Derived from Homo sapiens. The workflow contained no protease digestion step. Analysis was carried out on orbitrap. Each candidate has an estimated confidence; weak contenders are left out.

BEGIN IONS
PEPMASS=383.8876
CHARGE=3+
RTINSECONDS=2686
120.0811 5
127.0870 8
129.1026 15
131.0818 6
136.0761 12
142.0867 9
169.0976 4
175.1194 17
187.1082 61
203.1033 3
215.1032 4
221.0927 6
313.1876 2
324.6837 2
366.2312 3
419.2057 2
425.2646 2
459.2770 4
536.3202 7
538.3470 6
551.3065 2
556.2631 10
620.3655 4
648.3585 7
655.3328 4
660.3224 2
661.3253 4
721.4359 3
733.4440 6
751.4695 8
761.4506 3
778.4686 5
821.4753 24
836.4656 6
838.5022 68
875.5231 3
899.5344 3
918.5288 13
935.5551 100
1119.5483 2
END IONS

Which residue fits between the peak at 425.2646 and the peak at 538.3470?
A gap of 113.0824 fits leucine or isoleucine (L/I), residue mass 113.0841.

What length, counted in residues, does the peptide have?
Length: 10 residues.

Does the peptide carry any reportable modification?
No, nothing to report.

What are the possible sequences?
* DVPSGRLHLR 99%

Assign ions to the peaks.
175.1194 y1+, 187.1082 a2+, 215.1032 b2+, 425.2646 y3+, 459.2770 y8-H2O++, 538.3470 y4+, 648.3585 int(PSGRLH), 751.4695 y6+, 821.4753 y7-NH3+, 838.5022 y7+, 918.5288 y8-NH3+, 935.5551 y8+

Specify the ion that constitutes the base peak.
The identity of the m/z 935.5551 peak is y8+: the last 8 residues (PSGRLHLR), charge 1+.

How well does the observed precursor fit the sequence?
-0.4 ppm, based on a calculated m/z of 383.8878.

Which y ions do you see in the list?
y1, y3, y4, y6, y7 and y8.

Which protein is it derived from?
Extended synaptotagmin-1 (ESYT1, Q9BSJ8), residues 755 to 764.